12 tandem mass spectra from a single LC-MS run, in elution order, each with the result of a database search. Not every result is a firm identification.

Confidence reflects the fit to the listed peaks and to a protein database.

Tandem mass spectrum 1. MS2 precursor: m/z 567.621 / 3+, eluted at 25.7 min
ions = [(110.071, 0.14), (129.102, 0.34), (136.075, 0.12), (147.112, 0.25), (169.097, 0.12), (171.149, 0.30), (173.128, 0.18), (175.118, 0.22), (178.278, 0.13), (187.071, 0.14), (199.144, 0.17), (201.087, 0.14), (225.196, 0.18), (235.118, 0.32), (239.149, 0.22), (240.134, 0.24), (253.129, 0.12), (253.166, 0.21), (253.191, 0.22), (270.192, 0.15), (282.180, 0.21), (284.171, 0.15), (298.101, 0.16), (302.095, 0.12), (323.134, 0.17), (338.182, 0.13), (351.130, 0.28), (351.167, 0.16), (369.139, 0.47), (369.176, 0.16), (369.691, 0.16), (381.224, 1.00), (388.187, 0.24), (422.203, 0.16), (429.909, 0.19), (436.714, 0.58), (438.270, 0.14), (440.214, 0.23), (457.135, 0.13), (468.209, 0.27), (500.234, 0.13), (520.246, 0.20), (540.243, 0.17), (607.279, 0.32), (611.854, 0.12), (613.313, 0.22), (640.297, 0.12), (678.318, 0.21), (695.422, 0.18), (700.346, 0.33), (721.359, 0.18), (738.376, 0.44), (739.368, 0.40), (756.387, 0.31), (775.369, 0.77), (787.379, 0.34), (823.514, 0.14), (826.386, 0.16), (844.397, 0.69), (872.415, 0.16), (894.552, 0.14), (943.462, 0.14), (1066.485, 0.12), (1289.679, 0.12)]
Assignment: QKVVDGEVGSSTMPHK as its M+2 isotope
Probability correct: 0.99
Theoretical neutral mass: 1697.8407 Da; Intensity explained: 38%; Backbone bonds with an ion: 8 of 15
Ion assignments: 381.224 [y3], 844.397 [y8], 738.376 [b7-H2O], 739.368 [b7-NH3], 787.379 [y7], 129.102 [y1-H2O], 700.346 [y6], 756.387 [b7], 147.112 [y1], 240.134 [b2-NH3], 613.313 [y5], 239.149 [b2-H2O], 826.386 [y8-H2O], 369.691 [b7-H2O 2+], 284.171 [y2], 943.462 [y9], 438.270 [b4-NH3], 110.071 [Imm-H], 302.095 [int(DGE)]

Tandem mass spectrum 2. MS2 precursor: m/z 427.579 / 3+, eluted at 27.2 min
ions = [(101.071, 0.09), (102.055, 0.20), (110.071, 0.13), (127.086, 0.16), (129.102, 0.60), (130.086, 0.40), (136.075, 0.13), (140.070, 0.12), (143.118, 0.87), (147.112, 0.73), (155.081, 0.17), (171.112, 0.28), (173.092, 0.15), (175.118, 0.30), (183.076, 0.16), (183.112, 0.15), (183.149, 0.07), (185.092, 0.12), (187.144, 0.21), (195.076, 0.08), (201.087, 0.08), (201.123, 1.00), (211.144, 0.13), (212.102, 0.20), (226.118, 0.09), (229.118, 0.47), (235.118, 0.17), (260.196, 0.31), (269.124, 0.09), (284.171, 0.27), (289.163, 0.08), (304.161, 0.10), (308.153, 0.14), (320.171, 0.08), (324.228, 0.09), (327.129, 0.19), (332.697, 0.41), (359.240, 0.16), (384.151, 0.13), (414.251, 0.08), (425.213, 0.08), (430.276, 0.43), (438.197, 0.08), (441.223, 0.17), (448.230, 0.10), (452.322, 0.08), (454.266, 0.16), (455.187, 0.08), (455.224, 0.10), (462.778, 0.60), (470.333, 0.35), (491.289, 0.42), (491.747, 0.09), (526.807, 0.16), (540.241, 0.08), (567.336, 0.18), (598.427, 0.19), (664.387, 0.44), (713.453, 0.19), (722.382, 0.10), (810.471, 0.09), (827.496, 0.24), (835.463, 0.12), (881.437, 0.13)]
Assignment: no peptide assigned

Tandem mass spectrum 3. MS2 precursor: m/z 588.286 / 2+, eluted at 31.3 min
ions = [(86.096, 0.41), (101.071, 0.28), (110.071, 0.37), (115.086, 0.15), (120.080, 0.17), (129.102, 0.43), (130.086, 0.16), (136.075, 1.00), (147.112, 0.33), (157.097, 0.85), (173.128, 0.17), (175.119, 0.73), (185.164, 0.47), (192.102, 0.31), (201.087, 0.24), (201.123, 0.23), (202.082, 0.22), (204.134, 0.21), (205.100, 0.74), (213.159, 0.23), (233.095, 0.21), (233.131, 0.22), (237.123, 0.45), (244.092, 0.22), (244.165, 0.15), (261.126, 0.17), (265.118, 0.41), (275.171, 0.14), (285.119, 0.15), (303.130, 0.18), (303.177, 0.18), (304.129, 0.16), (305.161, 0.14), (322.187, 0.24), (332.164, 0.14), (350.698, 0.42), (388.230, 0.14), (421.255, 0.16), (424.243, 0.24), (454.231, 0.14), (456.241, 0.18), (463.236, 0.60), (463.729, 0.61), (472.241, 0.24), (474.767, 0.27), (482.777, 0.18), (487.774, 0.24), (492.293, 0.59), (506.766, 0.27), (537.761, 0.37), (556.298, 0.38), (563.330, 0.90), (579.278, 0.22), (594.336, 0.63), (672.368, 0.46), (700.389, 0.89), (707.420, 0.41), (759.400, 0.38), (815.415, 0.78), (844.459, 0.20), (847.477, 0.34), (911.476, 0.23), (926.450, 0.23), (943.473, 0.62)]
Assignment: TMQN[Deamidated]HAAVFR
Probability correct: 0.99
Theoretical neutral mass: 1174.5553 Da; Intensity explained: 40%; Backbone bonds with an ion: 9 of 9
Ion assignments: 563.330 [y5], 700.389 [y6], 815.415 [y7], 205.100 [a2], 175.119 [y1], 943.473 [y8], 463.729 [y8-NH3 2+], 492.293 [y4], 350.698 [y6 2+], 110.071 [Imm-H], 537.761 [y9 2+], 101.071 [Imm-Q], 472.241 [y8 2+], 322.187 [y2], 926.450 [y8-NH3], 579.278 [precursor-H2O 2+], 233.095 [b2], 120.080 [Imm-F], 421.255 [y3], 305.161 [y2-NH3]

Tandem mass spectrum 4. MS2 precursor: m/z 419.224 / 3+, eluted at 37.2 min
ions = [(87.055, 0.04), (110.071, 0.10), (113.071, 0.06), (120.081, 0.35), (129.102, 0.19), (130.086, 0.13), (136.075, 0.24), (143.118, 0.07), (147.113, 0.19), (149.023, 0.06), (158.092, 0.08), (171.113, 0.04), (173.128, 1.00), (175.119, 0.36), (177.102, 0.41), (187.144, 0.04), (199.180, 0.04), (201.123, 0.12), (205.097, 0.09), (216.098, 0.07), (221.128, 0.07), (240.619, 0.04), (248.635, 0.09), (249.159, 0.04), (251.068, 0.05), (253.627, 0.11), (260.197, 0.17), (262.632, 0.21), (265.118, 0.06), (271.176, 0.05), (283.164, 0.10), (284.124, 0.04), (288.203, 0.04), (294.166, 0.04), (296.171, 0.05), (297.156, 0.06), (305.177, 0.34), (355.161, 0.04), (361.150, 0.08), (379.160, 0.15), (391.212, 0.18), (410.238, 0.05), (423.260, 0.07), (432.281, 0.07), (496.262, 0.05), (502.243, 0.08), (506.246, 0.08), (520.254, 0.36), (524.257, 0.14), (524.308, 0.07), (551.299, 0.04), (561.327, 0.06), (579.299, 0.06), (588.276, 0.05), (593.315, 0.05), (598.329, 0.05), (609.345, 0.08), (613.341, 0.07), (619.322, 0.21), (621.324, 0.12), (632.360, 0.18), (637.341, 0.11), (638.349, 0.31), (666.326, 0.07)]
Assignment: not identified

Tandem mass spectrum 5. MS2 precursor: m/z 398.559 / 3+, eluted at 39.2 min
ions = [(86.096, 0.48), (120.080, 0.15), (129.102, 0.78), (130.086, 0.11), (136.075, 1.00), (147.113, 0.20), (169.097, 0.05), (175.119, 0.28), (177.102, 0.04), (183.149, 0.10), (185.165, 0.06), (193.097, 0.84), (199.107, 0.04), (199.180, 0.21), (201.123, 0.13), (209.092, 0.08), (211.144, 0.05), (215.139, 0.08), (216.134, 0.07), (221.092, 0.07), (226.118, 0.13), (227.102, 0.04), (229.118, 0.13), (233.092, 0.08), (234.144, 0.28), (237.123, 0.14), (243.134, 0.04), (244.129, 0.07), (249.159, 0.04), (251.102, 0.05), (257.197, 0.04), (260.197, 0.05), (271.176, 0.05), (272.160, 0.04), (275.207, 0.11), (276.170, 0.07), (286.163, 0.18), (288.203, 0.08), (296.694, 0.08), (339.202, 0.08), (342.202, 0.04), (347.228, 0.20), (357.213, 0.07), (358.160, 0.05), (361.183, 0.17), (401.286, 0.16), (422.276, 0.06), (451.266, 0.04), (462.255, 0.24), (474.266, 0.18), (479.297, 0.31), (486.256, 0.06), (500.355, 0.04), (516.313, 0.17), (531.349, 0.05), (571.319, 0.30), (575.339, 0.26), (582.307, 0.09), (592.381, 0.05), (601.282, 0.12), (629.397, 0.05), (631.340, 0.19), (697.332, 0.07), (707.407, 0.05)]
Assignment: DKLEDLGFKK as its M+1 isotope
Probability correct: 0.99
Theoretical neutral mass: 1191.6499 Da; Intensity explained: 32%; Backbone bonds with an ion: 8 of 9
Ion assignments: 129.102 [y1-H2O], 86.096 [Imm-L/I], 479.297 [y4], 147.113 [y1], 120.080 [Imm-F], 226.118 [b2-H2O], 601.282 [b5], 130.086 [y1-NH3], 275.207 [y2], 339.202 [b3-H2O], 296.694 [y5 2+], 216.134 [a2], 244.129 [b2], 357.213 [b3], 486.256 [b4], 422.276 [y3], 707.407 [y6], 358.160 [int(LED)], 592.381 [y5], 257.197 [y2-H2O], 227.102 [b2-NH3]

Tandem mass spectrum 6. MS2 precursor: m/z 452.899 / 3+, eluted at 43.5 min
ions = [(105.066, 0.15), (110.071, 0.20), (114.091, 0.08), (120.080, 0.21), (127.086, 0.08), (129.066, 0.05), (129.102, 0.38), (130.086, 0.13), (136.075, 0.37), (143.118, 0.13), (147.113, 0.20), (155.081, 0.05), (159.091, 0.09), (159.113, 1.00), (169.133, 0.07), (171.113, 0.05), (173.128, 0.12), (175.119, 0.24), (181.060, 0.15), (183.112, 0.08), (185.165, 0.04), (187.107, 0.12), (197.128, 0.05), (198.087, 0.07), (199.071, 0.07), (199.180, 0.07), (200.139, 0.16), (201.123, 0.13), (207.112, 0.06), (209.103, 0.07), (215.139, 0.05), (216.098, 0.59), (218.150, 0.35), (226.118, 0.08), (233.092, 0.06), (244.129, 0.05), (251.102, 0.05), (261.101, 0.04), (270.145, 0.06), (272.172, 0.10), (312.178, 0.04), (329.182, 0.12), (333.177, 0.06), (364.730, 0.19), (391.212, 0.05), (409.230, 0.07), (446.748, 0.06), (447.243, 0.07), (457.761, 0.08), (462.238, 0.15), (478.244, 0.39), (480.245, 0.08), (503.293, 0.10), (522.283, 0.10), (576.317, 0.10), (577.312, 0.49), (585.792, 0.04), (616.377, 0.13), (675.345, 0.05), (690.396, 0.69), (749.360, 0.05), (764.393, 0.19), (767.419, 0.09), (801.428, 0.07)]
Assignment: SVYDKGNIFDAK
Probability correct: 0.99
Theoretical neutral mass: 1355.6721 Da; Intensity explained: 38%; Backbone bonds with an ion: 7 of 11; Specificity: one end was not made by the enzyme
Ion assignments: 159.113 [a2], 129.102 [y1-H2O], 136.075 [Imm-Y], 218.150 [y2], 120.080 [Imm-F], 147.113 [y1], 764.393 [y7], 200.139 [y2-H2O], 462.238 [y4-H2O], 130.086 [y1-NH3], 201.123 [y2-NH3], 187.107 [b2], 480.245 [y4], 333.177 [y3], 446.748 [y8 2+], 585.792 [y10 2+]

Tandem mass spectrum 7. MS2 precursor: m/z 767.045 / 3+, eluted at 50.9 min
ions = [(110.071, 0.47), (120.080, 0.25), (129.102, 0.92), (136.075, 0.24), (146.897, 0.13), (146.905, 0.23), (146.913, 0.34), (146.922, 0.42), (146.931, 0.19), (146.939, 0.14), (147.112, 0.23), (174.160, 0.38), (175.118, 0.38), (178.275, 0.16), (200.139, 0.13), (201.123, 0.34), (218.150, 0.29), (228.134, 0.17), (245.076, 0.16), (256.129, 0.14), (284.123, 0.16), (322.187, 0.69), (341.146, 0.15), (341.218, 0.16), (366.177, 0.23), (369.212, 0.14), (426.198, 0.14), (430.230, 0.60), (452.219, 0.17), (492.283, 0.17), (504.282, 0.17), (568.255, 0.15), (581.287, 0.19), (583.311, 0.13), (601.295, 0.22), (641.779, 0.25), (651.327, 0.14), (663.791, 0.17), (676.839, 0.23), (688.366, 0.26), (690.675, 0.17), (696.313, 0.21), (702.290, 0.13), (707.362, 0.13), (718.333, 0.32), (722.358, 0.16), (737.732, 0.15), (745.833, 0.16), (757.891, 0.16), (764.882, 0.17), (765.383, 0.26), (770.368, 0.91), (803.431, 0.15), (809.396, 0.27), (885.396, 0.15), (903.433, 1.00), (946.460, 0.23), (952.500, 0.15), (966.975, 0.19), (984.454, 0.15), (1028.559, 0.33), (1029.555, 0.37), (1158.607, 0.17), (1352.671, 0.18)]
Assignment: DLHCVQIHPTGIVDPNEPDAK as its M+1 isotope
Probability correct: 0.99
Theoretical neutral mass: 2297.1110 Da; Intensity explained: 48%; Backbone bonds with an ion: 13 of 20
Ion assignments: 129.102 [y1-H2O], 770.368 [y7], 430.230 [y4], 110.071 [Imm-H], 201.123 [a2], 218.150 [y2], 809.396 [b7], 765.383 [b14 2+ M+1], 366.177 [b3], 676.839 [y13 2+], 147.112 [y1], 946.460 [b8], 601.295 [b11 2+], 696.313 [b6], 966.975 [y18 2+], 1352.671 [y13], 764.882 [b14 2+], 690.675 [y19 3+], 284.123 [int(PDA)], 341.218 [int(VQI)], 885.396 [y8], 984.454 [y9], 341.146 [int(PNE)], 568.255 [b5], 426.198 [int(VDPN)], 369.212 [int(PTGI)], 256.129 [int(PTG)], 200.139 [y2-H2O], 583.311 [int(PTGIVD)], 707.362 [b13 2+]

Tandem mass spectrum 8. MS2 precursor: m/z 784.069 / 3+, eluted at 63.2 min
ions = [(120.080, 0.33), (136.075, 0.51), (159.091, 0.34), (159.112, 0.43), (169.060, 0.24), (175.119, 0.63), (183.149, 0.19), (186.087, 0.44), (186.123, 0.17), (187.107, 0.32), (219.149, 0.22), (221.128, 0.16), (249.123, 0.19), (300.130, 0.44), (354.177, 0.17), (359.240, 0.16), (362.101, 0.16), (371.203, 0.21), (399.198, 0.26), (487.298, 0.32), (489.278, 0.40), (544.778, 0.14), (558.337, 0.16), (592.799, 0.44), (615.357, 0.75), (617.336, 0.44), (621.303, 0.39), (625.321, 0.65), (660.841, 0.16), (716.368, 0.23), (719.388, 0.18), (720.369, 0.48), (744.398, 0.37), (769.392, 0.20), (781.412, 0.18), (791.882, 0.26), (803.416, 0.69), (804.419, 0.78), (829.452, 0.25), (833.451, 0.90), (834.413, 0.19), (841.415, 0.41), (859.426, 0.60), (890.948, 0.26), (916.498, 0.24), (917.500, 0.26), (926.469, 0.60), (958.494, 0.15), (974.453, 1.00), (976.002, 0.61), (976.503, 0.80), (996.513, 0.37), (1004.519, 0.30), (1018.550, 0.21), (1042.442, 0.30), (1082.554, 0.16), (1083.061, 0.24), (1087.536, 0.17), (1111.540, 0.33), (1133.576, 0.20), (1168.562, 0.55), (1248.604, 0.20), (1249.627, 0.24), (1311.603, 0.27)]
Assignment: GQNVVAVVSALSSETKEEGTTSR as its M+1 isotope
Probability correct: 0.90
Theoretical neutral mass: 2348.1819 Da; Intensity explained: 26%; Backbone bonds with an ion: 9 of 22
Ion assignments: 976.503 [y19 2+ M+1], 175.119 [y1], 976.002 [y19 2+], 926.469 [y18 2+], 186.087 [b2], 300.130 [b3], 841.415 [y16 2+], 1311.603 [y12], 399.198 [b4], 890.948 [y17 2+], 791.882 [y15 2+], 1083.061 [y21 2+ M+1], 169.060 [b2-NH3], 371.203 [a4], 1082.554 [y21 2+]

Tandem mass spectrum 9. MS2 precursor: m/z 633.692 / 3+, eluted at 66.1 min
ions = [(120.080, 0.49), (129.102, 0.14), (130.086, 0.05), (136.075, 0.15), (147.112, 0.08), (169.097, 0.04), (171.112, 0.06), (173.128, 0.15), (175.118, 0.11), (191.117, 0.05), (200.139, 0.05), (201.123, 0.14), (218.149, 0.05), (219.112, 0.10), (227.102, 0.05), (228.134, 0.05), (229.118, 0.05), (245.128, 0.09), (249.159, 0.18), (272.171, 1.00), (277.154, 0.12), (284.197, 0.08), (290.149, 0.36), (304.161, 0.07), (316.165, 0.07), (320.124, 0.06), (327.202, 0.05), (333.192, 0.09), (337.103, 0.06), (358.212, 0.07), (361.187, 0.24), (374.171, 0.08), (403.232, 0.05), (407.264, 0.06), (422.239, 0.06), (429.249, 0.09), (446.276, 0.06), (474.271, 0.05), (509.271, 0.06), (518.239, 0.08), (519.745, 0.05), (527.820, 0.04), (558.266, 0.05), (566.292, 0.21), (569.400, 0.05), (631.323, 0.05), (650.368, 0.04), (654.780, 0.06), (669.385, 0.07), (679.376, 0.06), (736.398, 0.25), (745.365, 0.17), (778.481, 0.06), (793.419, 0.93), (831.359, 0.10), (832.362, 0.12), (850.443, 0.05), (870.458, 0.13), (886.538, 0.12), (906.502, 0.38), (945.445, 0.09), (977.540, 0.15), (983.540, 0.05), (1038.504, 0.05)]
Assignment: IYLKPTIGPAVNLMDPR as its M+1 isotope
Probability correct: 0.99
Theoretical neutral mass: 1897.0495 Da; Intensity explained: 26%; Backbone bonds with an ion: 8 of 16
Ion assignments: 272.171 [y2], 249.159 [a2], 745.365 [y6], 136.075 [Imm-Y], 277.154 [b2], 886.538 [b8], 175.118 [y1], 518.239 [y4], 316.165 [y5 2+], 631.323 [y5], 327.202 [int(KPT)], 527.820 [b10 2+]

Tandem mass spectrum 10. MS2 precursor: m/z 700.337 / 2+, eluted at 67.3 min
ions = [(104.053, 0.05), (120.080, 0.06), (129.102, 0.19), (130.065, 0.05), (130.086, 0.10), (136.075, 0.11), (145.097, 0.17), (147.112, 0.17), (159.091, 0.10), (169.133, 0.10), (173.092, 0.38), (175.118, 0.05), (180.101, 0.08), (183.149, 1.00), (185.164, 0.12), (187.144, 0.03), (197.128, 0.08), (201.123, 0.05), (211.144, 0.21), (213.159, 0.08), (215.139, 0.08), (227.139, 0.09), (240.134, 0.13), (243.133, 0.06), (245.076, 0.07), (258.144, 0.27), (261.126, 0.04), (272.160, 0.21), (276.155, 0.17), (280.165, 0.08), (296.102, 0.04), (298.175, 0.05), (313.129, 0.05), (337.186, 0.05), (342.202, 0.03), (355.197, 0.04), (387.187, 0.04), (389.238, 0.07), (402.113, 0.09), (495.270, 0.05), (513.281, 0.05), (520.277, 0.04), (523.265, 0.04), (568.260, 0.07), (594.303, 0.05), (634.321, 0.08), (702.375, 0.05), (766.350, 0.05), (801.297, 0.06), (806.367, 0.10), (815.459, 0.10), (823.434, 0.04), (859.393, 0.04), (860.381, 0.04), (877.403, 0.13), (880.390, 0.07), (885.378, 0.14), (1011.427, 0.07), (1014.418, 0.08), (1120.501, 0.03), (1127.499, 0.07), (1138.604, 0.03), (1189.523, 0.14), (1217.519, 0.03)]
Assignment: TAVLEWMYEEK as its M+1 isotope
Probability correct: 0.99
Theoretical neutral mass: 1397.6537 Da; Intensity explained: 36%; Backbone bonds with an ion: 7 of 10
Ion assignments: 173.092 [b2], 258.144 [y2-H2O], 272.160 [b3], 129.102 [y1-H2O], 147.112 [y1], 145.097 [a2], 276.155 [y2], 885.378 [y6], 136.075 [Imm-Y], 130.086 [y1-NH3], 159.091 [Imm-W], 1014.418 [y7], 568.260 [y4], 1127.499 [y8], 104.053 [Imm-M], 387.187 [y3-H2O], 342.202 [int(VLE)]

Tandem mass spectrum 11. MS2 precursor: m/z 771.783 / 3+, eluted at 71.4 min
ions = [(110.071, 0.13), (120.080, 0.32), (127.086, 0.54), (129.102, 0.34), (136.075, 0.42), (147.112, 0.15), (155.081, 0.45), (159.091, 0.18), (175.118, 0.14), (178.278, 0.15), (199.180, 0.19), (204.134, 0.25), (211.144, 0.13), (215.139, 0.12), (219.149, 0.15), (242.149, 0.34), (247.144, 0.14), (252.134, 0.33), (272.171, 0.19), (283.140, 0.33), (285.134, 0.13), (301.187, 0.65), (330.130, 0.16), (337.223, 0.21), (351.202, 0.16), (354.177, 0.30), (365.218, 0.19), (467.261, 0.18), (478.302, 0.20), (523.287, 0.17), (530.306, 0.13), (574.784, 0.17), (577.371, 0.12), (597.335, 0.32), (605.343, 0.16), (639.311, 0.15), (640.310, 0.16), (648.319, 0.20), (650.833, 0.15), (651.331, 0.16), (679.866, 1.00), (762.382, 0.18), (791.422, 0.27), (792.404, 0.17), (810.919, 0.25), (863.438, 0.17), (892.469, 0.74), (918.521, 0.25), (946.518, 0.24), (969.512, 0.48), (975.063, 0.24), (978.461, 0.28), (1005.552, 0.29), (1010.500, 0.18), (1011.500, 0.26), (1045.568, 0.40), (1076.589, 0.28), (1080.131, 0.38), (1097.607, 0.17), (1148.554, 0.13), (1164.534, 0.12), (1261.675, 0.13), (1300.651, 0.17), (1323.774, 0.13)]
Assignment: GPPILVRD[Methyl]GAILKPFQPAQPGK
Probability correct: 0.50
Close rivals: GPPILVR[Methyl]DGAILKPFQPAQPGK, probability 0.35
Same sequence; the site is what is uncertain.
Ion assignments (best match): 301.187 [y3], 127.086 [a2], 969.512 [y9], 155.081 [b2], 1080.131 [y20 2+], 242.149 [int(GAI)], 129.102 [y1-H2O], 252.134 [b3], 283.140 [int(QPG)], 120.080 [Imm-F], 597.335 [y6], 354.177 [int(AQPG)], 204.134 [y2], 918.521 [y17 2+], 975.063 [y18 2+], 337.223 [a4], 478.302 [b5], 365.218 [b4], 1097.607 [y10], 147.112 [y1], 1323.774 [y12], 577.371 [b6]

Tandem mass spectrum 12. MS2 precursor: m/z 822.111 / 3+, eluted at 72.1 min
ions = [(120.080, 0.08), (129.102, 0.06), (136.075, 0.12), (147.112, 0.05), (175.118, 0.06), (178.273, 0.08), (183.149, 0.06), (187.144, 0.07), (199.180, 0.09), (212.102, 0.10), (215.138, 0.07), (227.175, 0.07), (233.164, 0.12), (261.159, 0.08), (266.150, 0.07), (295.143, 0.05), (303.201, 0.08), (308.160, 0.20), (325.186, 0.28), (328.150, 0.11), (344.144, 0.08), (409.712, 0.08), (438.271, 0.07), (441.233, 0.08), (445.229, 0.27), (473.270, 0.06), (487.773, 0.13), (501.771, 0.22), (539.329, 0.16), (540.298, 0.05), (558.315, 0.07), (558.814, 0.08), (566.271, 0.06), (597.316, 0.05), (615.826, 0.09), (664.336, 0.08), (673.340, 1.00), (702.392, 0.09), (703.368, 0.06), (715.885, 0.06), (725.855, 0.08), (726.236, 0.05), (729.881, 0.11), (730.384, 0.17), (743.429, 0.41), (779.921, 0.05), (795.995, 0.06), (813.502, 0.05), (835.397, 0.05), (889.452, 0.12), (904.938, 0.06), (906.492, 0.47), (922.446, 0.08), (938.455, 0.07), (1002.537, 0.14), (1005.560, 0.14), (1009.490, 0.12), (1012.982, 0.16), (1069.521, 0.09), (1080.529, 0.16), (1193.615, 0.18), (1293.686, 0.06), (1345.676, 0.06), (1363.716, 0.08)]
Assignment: TLTHVHEAILDDLVYPTEIVGK as its M+1 isotope
Probability correct: 0.99
Theoretical neutral mass: 2462.3057 Da; Intensity explained: 57%; Backbone bonds with an ion: 12 of 21
Ion assignments: 673.340 [b12 2+], 906.492 [y8], 743.429 [y7], 445.229 [b8 2+], 501.771 [b9 2+], 730.384 [b13 2+ M+1], 1002.537 [b9], 1005.560 [y9], 136.075 [Imm-Y], 889.452 [b8], 729.881 [b13 2+], 328.150 [int(PTE)], 615.826 [b11 2+], 199.180 [int(IL-CO)], 558.814 [b10 2+ M+1], 409.712 [b7 2+], 344.144 [int(LDD)], 303.201 [y3], 441.233 [int(PTEI)], 664.336 [b12-H2O 2+], 227.175 [int(IL)], 558.315 [b10 2+], 215.138 [b2], 187.144 [a2], 1345.676 [b12], 129.102 [y1-H2O], 147.112 [y1], 540.298 [int(PTEIV)]

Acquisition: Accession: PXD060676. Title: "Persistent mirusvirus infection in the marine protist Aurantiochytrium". The study asks whether two mirusvirus-like genomic elements in the marine protist Aurantiochytrium limacinum, an episome (AurliV-1) and a chromosomal integrant (AurliV-2), are expressed and produce virions. Proteomes of cells grown in standard medium and under starvation were compared by label-free DDA and DIA LC-MS/MS to detect and quantify viral proteins. Cell pellets lysed in NP-40/deoxycholate buffer, benzonase-treated, SDS/DTT denatured, alkylated, bead-based (SP3-like) cleanup, trypsin/Lys-C digestion, SPE desalting; nanoLC C18 on Orbitrap Fusion Lumos, DDA or DIA with three gas-phase m/z range injections. Sample details: organism: Aurantiochytrium limacinum; strain: ATCC MYA-1381. Peptides were generated by digestion with trypsin. Run on Orbitrap Fusion Lumos, fragmented with HCD.